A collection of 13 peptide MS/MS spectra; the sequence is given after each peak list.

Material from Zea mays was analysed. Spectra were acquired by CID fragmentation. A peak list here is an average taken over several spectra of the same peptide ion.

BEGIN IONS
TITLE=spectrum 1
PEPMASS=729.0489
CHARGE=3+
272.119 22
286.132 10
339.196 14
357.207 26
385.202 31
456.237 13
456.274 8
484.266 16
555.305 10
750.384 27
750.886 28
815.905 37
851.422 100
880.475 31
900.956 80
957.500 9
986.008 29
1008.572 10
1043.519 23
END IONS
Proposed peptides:
  VDGLVAMGDTAFKPSLEHAVK, highly likely
Calculated mass: 2184.1249 Da; Share of listed intensity explained: 95%; Stretches of unproven order: G8-F12, P14-K21
Interpreted peaks: 880.475 y8; 1008.572 y9; 750.384 y14++; 815.905 y15++; 851.422 y16++; 900.956 y17++; 957.500 y18++; 986.008 y19++; 1043.519 y20++; 272.119 b3; 385.202 b4; 484.266 b5; 555.305 b6; 357.207 a4; 456.274 a5; 286.132 internal-DGL; 750.886 y14++ isotope

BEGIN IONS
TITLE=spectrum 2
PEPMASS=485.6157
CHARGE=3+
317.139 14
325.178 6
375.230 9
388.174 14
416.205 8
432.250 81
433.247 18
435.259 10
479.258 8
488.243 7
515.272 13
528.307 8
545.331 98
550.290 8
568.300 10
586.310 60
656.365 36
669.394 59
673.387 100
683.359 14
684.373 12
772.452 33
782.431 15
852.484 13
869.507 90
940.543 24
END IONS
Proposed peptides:
  VVSTQAPVQLGSLR, almost certain
Calculated mass: 1453.8253 Da; Share of listed intensity explained: 89%; Stretches of unproven order: V1-Q5, S12-R14
Interpreted peaks: 375.230 y3; 432.250 y4; 545.331 y5; 673.387 y6; 772.452 y7; 869.507 y8; 435.259 y8++; 940.543 y9; 515.272 b5; 586.310 b6; 683.359 b7; 782.431 b8; 528.307 y5-NH3; 656.365 y6-NH3; 852.484 y8-NH3; 568.300 b6-H2O; 317.139 internal-STQ; 325.178 internal-PVQ; 388.174 internal-STQA; 416.205 internal-VSTQ; 433.247 y4 isotope; 684.373 b7 isotope

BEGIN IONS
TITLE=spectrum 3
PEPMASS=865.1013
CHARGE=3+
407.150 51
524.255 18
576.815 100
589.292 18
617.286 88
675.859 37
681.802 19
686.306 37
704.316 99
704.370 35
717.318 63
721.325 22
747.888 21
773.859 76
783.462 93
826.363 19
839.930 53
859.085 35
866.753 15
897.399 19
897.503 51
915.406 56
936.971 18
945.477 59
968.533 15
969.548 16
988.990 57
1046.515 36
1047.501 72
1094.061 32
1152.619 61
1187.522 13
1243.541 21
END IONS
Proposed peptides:
  YNEPISPNPSSGPTPSANPAALNAVK, highly likely
Calculated mass: 2592.2820 Da; Share of listed intensity explained: 75%; Stretches of unproven order: Y1-E3, P4-I5, P7-N8, P9-S10, P13-T14, P15-S16, P19-K26
Interpreted peaks: 783.462 y8; 897.503 y9; 968.533 y10; 1152.619 y12; 576.815 y12++; 675.859 y14++; 704.370 y15++; 747.888 y16++; 839.930 y18++; 945.477 y20++; 988.990 y21++; 1094.061 y23++; 407.150 b3; 617.286 b5; 704.316 b6; 915.406 b8; 1243.541 b12; 936.971 y20-NH3++; 686.306 b6-H2O; 897.399 b8-H2O; 589.292 a5; 859.085 prec-H2O+++; 969.548 y10 isotope

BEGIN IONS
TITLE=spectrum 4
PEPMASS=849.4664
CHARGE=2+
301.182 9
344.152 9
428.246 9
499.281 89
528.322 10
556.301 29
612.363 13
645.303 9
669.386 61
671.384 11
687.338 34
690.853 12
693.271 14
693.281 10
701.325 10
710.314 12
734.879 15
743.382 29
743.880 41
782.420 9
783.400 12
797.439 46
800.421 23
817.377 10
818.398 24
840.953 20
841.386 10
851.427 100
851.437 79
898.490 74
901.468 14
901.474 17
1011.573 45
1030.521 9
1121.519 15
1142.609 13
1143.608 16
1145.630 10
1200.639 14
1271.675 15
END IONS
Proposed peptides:
  VLSQQMLTQGLPTGPK, almost certain
Calculated mass: 1696.9182 Da; Share of listed intensity explained: 62%; Stretches of unproven order: V1-L2, S3-Q4, P12-T13, G14-K16
Interpreted peaks: 301.182 y3; 499.281 y5; 612.363 y6; 669.386 y7; 797.439 y8; 898.490 y9; 1011.573 y10; 1142.609 y11; 743.382 y14++; 428.246 b4; 556.301 b5; 687.338 b6; 800.421 b7; 901.474 b8; 690.853 y13-H2O++; 734.879 y14-NH3++; 782.420 b7-H2O; 783.400 b7-NH3; 840.953 prec-NH3++; 344.152 internal-SQQ; 743.880 y14++ isotope; 1143.608 y11 isotope

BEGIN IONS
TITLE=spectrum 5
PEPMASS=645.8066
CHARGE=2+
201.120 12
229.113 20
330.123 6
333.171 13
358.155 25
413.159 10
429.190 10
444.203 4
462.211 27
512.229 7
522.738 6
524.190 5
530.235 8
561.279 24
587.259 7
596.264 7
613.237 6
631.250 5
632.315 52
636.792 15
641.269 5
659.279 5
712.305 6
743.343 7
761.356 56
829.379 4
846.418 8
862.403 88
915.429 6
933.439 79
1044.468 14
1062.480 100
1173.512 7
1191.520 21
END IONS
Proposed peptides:
  VEEATEAVEGEK, almost certain
Calculated mass: 1289.5987 Da; Share of listed intensity explained: 95%; Stretches of unproven order: G10-K12
Interpreted peaks: 333.171 y3; 462.211 y4; 561.279 y5; 632.315 y6; 761.356 y7; 862.403 y8; 933.439 y9; 1062.480 y10; 1191.520 y11; 596.264 y11++; 229.113 b2; 358.155 b3; 429.190 b4; 530.235 b5; 659.279 b6; 829.379 b8; 444.203 y4-H2O; 743.343 y7-H2O; 915.429 y9-H2O; 1044.468 y10-H2O; 522.738 y10-H2O++; 1173.512 y11-H2O; 587.259 y11-H2O++; 512.229 b5-H2O; 641.269 b6-H2O; 712.305 b7-H2O; 201.120 a2; 636.792 prec-H2O++; 330.123 internal-EEA

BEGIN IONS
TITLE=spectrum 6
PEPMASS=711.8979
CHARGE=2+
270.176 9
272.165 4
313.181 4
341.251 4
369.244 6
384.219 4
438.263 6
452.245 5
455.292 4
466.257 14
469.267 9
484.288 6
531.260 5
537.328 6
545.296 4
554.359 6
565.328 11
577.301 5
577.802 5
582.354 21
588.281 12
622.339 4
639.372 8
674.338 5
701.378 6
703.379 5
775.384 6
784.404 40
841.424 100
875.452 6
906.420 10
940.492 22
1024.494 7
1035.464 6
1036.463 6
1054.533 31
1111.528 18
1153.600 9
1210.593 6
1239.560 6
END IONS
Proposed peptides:
  VGIVNVGPVGC(cam)VPR, almost certain
Calculated mass: 1421.7813 Da; Share of listed intensity explained: 73%; Stretches of unproven order: V1-I3, P8-V9, C11-V12, P13-R14
Interpreted peaks: 272.165 y2; 531.260 y4; 588.281 y5; 784.404 y7; 841.424 y8; 940.492 y9; 1054.533 y10; 1153.600 y11; 577.301 y11++; 270.176 b3; 369.244 b4; 582.354 b6; 639.372 b7; 466.257 b5-NH3; 565.328 b6-NH3; 622.339 b7-NH3; 341.251 a4; 554.359 a6; 703.379 prec-NH3++; 313.181 internal-VNV; 384.219 internal-GIVN; 577.802 y11++ isotope

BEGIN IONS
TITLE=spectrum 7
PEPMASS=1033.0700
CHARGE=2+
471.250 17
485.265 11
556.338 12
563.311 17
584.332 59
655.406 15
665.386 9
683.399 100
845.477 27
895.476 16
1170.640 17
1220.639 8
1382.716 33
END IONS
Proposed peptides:
  VSGVQIVPDPVEPGKPATFK, highly likely
Calculated mass: 2064.1255 Da; Share of listed intensity explained: 97%; Stretches of unproven order: V1-Q5, P8-D9, P10-E12, P13-K15, P16-K20
Interpreted peaks: 563.311 y5; 845.477 y8; 1170.640 y11; 1382.716 y13; 471.250 b5; 584.332 b6; 683.399 b7; 895.476 b9; 1220.639 b12; 665.386 b7-H2O; 556.338 a6; 655.406 a7

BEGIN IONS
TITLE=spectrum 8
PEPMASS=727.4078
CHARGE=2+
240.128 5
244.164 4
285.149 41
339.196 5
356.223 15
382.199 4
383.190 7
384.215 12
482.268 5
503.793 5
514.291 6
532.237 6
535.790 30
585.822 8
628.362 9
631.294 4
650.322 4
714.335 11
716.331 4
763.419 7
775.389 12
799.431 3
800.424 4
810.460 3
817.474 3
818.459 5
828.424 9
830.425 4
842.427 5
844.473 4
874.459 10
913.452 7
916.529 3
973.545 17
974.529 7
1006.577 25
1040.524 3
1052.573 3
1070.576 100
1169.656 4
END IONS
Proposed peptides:
  VANVPVVM(ox)GVDLPK, almost certain
Calculated mass: 1452.8010 Da; Share of listed intensity explained: 69%; Stretches of unproven order: V1-N3, G9-L12, P13-K14
Interpreted peaks: 244.164 y2; 628.362 y6; 775.389 y7; 874.459 y8; 973.545 y9; 1070.576 y10; 535.790 y10++; 1169.656 y11; 285.149 b3; 384.215 b4; 810.460 y8-CH4SO; 1006.577 y10-CH4SO; 1052.573 y10-H2O; 503.793 y10-CH4SO++; 356.223 a4; 382.199 internal-ANVP

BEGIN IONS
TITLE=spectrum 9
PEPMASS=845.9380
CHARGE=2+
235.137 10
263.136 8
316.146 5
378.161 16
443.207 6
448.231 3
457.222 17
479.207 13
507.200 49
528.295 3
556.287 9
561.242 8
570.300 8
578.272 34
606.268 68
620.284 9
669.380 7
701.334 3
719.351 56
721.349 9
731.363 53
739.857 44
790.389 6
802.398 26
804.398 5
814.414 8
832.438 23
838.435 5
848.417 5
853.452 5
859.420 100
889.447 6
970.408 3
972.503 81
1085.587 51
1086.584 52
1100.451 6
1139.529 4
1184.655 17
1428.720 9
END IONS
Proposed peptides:
  YVDEVIIGAPWDVSK, almost certain
Calculated mass: 1689.8614 Da; Share of listed intensity explained: 81%; Stretches of unproven order: Y1-V2, P10-W11, D12-K15
Interpreted peaks: 448.231 y4; 731.363 y6; 802.398 y7; 859.420 y8; 972.503 y9; 1085.587 y10; 1184.655 y11; 1428.720 y13; 263.136 b2; 378.161 b3; 507.200 b4; 606.268 b5; 719.351 b6; 832.438 b7; 889.447 b8; 701.334 b6-H2O; 479.207 a4; 578.272 a5; 443.207 internal-VDEV; 457.222 internal-DEVI; 1086.584 y10 isotope

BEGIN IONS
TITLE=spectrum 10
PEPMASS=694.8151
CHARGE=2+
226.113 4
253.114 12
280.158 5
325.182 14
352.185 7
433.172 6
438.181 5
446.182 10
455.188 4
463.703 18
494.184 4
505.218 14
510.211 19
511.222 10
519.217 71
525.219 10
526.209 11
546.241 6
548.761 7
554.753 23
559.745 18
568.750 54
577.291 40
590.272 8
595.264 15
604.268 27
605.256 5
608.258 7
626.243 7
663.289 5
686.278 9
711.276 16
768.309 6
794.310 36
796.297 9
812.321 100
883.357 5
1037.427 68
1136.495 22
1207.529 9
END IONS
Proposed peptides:
  WNHSEGTPQVAY, almost certain
Calculated mass: 1387.6157 Da; Share of listed intensity explained: 76%; Stretches of unproven order: W1-H3, S4-G6
Interpreted peaks: 253.114 y2; 352.185 y3; 577.291 y5; 438.181 b3; 711.276 b6; 812.321 b7; 455.188 b8++; 1037.427 b9; 519.217 b9++; 1136.495 b10; 568.750 b10++; 1207.529 b11; 604.268 b11++; 794.310 b7-H2O; 446.182 b8-H2O++; 510.211 b9-H2O++; 559.745 b10-H2O++; 595.264 b11-H2O++; 226.113 internal-PQ; 325.182 internal-PQV

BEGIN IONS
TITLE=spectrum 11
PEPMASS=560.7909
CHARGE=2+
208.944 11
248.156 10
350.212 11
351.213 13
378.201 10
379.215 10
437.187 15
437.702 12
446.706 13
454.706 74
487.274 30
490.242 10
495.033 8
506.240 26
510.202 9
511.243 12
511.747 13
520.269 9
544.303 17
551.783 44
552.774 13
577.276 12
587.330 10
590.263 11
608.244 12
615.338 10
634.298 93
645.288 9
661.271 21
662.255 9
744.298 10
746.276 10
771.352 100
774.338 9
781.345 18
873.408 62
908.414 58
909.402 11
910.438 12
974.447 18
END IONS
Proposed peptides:
  VLHHGAEETK, almost certain
Calculated mass: 1119.5673 Da; Share of listed intensity explained: 71%; Stretches of unproven order: none
Interpreted peaks: 248.156 y2; 506.240 y4; 577.276 y5; 634.298 y6; 771.352 y7; 908.414 y8; 454.706 y8++; 511.243 y9++; 350.212 b3; 487.274 b4; 544.303 b5; 615.338 b6; 873.408 b8; 974.447 b9; 587.330 a6; 551.783 prec-H2O++; 511.747 y9++ isotope; 909.402 y8 isotope

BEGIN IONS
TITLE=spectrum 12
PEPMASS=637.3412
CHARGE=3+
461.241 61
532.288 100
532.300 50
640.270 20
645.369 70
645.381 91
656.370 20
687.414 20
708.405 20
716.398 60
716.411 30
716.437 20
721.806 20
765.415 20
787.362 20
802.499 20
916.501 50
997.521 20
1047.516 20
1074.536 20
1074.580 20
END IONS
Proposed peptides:
  VAVVGGGPAGASAAEALASAGAR, highly likely
Calculated mass: 1909.0017 Da; Share of listed intensity explained: 48%; Stretches of unproven order: V1-A9, S12-A13, A14-E15, S19-R23
Interpreted peaks: 461.241 y5; 532.288 y6; 645.369 y7; 716.411 y8; 916.501 y10; 1074.536 y12; 708.405 b9; 765.415 b10

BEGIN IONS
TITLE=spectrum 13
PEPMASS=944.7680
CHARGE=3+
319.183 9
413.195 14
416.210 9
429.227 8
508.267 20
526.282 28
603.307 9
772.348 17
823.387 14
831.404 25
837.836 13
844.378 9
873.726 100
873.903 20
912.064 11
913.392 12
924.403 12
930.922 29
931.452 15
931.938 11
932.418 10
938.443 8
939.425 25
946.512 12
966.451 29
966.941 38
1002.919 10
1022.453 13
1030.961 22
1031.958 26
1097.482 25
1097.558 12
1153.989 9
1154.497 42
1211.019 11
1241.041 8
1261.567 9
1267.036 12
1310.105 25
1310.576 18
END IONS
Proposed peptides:
  VDPTLDMEADTGDDYIHLPDHGIHR, highly likely
Calculated mass: 2831.2821 Da; Share of listed intensity explained: 34%; Stretches of unproven order: V1-T4, D6-M7, D10-L18, P19-R25
Interpreted peaks: 831.404 y7; 416.210 y7++; 930.922 y16++; 966.451 y17++; 1030.961 y18++; 1153.989 y20++; 413.195 b4; 526.282 b5; 772.348 b7; 1022.453 y18-NH3++; 508.267 b5-H2O; 966.941 y17++ isotope